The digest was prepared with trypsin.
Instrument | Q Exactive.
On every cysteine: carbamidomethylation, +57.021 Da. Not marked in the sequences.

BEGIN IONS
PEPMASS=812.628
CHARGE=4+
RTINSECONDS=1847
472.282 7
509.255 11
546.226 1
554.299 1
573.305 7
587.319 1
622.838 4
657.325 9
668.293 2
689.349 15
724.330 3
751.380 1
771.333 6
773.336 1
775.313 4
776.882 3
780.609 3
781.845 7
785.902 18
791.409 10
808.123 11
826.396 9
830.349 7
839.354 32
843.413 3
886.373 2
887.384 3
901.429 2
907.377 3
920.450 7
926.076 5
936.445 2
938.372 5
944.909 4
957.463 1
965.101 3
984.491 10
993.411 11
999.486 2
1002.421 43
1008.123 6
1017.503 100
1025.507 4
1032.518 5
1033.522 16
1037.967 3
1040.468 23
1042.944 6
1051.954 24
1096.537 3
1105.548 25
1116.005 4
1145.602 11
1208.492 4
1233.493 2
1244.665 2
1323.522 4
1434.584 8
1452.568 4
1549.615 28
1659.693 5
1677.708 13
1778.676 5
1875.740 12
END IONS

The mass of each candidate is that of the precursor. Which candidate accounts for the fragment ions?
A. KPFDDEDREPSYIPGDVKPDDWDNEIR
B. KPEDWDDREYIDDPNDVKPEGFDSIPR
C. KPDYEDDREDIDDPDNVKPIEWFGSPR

Answer: B
Number of matched b and y ions: 2 for A, 27 for B and 3 for C.

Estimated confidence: high
Peaks accounted for: 1017.503 -> y_9; 1002.421 -> b_16 2+; 839.354 -> b_13 2+; 1051.954 -> b_17 2+; 1040.468 -> y_26 3+; 785.902 -> y_14 2+; 1677.708 -> b_13; 509.255 -> y_9 2+; 993.411 -> b_16-H2O 2+; 808.123 -> precursor-H2O 4+; 1145.602 -> y_10; 791.409 -> y_7; 826.396 -> y_21 3+; 573.305 -> y_10 2+; 781.845 -> b_12 2+; 920.450 -> y_8; 830.349 -> b_13-H2O 2+; 1042.944 -> b_17-H2O 2+; 1008.123 -> y_25 3+; 771.333 -> b_6; 1659.693 -> b_13-H2O; 926.076 -> b_23 3+; 1116.005 -> b_18 2+; 622.838 -> y_11 2+; 944.909 -> b_15 2+; 965.101 -> y_24 3+; 780.609 -> y_26 4+; 724.330 -> b_11 2+; 843.413 -> y_15 2+; 999.486 -> y_9-H2O; 1244.665 -> y_11; 886.373 -> b_7; 554.299 -> internal PNDVK; 587.319 -> y_5; 773.336 -> b_12-NH3 2+; 546.226 -> internal PEGFD; 957.463 -> y_17 2+